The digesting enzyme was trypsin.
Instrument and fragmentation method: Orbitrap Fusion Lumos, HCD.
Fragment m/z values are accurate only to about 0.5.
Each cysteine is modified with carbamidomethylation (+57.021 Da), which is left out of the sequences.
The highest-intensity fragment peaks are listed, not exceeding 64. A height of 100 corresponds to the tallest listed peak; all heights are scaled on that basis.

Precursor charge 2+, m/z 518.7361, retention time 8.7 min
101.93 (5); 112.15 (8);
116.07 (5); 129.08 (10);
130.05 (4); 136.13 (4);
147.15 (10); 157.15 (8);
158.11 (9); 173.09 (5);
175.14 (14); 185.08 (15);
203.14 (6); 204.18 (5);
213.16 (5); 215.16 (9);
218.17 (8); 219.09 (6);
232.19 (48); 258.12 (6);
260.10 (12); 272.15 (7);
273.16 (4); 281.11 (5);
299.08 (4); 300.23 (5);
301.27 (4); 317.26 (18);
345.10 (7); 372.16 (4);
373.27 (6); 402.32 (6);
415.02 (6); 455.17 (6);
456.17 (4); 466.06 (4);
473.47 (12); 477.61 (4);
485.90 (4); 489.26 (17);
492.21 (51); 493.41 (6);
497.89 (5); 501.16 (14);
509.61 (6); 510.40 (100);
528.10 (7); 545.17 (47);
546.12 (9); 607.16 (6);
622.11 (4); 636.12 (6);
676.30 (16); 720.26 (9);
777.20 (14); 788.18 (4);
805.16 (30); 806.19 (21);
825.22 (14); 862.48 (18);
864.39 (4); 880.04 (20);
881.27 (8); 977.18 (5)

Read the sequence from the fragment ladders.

With m/z 518.7361 and charge 2+, the precursor has a neutral mass of 1035.458 Da.

Starting from water plus a proton (19.018), the y series reads from the C-terminus:
y1 175.14: +156.12 = R
y2 232.19: +57.05 = G
y4 492.21: +260.02 = a mass that would fit E + M, or F + L/I, or L/I + M(+15.99), or P + Y
y5 607.16: +114.95 = D
y6 720.26: +113.10 = L/I
Going from the last y ion to the whole peptide (MH+): 316.20 = a mass that would fit C(+57.02) + R

b series, read from the N-terminus, beginning at a proton (1.007):
b2 317.26: +316.25 = a mass that would fit C(+57.02) + R
b4 545.17: +227.91 = a mass that would fit D + L/I, or E + V, or M + P, or N + N
b5 676.30: +131.13 = M
b6 805.16: +128.86 = E
b7 862.48: +57.32 = G
Delta mass, final b ion to full peptide (MH+ minus water): 155.97 = R

The steps fix <gap 316.25>LDMEGR, where a mass stands for residues that they leave open. Read L as L or I.

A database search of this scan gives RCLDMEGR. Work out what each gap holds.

- RC(cam): calculated 316.132, observed 316.25
Whole peptide: calculated 1035.459 Da, measured 1035.458.

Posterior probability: 99%
Peak labels:
175.14 → y1+ +R
232.19 → y2+ +G
492.21 → y4+ +ME
607.16 → y5+ +D
720.26 → y6+ +L
317.26 → b2+ +RC
545.17 → b4+ +LD
676.30 → b5+ +M
805.16 → b6+ +E
862.48 → b7+ +G
157.15 → y1-H2O+
158.11 → y1-NH3+
215.16 → y2-NH3+
299.08 → b2-H2O+
300.23 → b2-NH3+
528.10 → b4-NH3+
788.18 → b6-NH3+
129.08 → a1+
402.32 → a3+
493.41 → y4+ isotope
546.12 → b4+ isotope